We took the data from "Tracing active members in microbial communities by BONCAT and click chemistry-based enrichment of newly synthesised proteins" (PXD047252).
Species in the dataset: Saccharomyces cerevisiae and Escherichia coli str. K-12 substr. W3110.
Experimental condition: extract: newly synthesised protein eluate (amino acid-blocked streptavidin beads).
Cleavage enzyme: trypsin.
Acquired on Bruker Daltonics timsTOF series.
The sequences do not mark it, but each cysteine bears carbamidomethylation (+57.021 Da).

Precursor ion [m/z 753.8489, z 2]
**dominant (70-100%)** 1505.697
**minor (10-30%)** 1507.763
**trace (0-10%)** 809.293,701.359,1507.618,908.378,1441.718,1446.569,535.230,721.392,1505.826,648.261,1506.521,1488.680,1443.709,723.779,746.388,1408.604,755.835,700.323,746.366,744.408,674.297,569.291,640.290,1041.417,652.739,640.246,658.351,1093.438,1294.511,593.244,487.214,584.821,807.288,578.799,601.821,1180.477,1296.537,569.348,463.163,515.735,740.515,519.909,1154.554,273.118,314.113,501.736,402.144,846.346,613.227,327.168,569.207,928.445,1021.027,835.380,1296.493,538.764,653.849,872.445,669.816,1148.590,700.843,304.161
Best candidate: VINSGQVCNCAER
Confidence: 90%
Could also be: none
Modifications: only the fixed ones | Elemental formula: C58H99N21O22S2 | Measured neutral mass: 1505.683 Da | Order taken from the database: V1-I2, G5-Q6, C8-N9, C10-A11, E12-R13
Peaks accounted for: 304.16 is y2; 535.23 is y4; 809.29 is y6; 908.38 is y7; 1093.44 is y9; 1180.48 is y10; 1294.51 is y11